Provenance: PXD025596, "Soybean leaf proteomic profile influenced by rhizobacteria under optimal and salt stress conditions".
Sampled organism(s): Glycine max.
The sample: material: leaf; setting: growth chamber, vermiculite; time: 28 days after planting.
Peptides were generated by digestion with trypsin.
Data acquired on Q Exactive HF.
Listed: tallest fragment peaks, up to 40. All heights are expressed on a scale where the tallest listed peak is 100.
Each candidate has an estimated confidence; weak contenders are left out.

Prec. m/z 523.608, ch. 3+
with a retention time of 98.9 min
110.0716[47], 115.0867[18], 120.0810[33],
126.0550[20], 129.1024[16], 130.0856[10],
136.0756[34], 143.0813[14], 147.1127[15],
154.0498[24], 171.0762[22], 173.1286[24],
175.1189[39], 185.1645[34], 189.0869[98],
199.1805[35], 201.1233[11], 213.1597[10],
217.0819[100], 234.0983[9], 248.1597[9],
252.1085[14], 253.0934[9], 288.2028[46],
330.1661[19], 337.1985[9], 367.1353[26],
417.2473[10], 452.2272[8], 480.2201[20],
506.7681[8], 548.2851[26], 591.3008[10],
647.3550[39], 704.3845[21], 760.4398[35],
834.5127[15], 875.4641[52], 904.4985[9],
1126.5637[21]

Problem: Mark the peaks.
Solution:
175.1189,y1
288.2028,y2
417.2473,y3
548.2851,y4
647.3550,y5
760.4398,y6
875.4641,y7
506.7681,y8 2+
1126.5637,y10
217.0819,b2
330.1661,b3
189.0869,a2
185.1645,internal-IV-CO
213.1597,internal-IV
252.1085,internal-GGH
253.0934,internal-HD
367.1353,internal-GGHD
110.0716,H immonium

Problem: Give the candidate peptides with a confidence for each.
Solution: SELIGGHDIVMELR, probability 0.99